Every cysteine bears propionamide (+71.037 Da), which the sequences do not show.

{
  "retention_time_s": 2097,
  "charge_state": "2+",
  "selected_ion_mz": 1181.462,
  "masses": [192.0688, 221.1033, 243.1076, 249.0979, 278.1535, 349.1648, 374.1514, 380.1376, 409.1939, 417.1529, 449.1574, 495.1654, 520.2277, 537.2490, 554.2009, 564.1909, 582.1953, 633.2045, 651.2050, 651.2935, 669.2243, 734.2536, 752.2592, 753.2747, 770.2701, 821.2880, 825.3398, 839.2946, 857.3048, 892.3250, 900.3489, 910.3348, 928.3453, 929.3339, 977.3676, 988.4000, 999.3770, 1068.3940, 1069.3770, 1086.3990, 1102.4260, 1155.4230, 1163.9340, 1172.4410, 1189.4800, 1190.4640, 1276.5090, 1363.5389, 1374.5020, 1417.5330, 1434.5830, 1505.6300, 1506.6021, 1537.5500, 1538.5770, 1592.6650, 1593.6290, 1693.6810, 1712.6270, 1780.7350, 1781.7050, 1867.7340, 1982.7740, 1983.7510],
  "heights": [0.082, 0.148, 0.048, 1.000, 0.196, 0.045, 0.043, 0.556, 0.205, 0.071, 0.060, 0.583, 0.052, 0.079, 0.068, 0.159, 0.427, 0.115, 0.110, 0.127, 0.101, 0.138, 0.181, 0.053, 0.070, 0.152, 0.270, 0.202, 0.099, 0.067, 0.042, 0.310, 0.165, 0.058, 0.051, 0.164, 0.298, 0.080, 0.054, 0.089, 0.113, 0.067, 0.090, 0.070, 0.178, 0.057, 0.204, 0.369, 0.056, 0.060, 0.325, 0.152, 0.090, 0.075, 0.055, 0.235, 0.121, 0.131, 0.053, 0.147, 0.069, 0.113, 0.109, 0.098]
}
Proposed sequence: [-17.0265]-QHMDSSTSAASSSNYCNQMMK
Confidence: 0.99
Molecular formula: C92H144N28O37S4
Monoisotopic mass: 2360.9130 Da
Protein's organism: Bos taurus
Observed mass: 2360.909 Da
Stretches of unproven order: Q1-H2, M20-K21
Assignments: 221.10 [a2+] | 243.11 [NQ internal] | 249.10 [b2+] | 278.15 [y2+] | 380.14 [b3+] | 409.19 [y3+] | 417.15 [CNQ internal] | 495.17 [b4+] | 520.23 [y4-NH3+] | 537.25 [y4+] | 554.20 [a5+] | 564.19 [b5-H2O+] | 582.20 [b5+] | 651.29 [y5+] | 669.22 [b6+] | 752.26 [b7-H2O+] | 770.27 [b7+] | 825.34 [y6+] | 839.29 [b8-H2O+] | 857.30 [b8+] | 900.35 [a9+] | 910.33 [b9-H2O+] | 928.35 [b9+] | 977.37 [b18++] | 988.40 [y7+] | 999.38 [b10+] | 1068.39 [b11-H2O+] | 1069.38 [b11-NH3+] | 1086.40 [b11+] | 1102.43 [y8+] | 1155.42 [b12-H2O+] | 1172.44 [precursor-H2O++] | 1189.48 [y9+] | 1276.51 [y10+] | 1363.54 [y11+] | 1374.50 [b14+] | 1417.53 [y12-NH3+] | 1434.58 [y12+] | 1505.63 [y13+] | 1592.67 [y14+] | 1693.68 [y15+] | 1780.74 [y16+] | 1867.73 [y17+] | 1982.77 [y18+]

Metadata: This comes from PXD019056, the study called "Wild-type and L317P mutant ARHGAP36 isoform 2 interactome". Organism of origin: Mus musculus. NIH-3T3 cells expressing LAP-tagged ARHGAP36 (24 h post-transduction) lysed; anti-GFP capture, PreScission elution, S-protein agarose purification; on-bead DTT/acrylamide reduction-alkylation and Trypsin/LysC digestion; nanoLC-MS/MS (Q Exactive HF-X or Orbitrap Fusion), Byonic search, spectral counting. Recorded for this sample: strain: NIH-3T3; material: fibroblast cells; treatment: retroviral transduction of ARHGAP36-LAP; time: 24 hours after transduction; medium: DMEM with 10% calf serum; extract: LAP tandem affinity purification (anti-GFP and S-protein beads), on-bead digest. Protease for the digest: trypsin.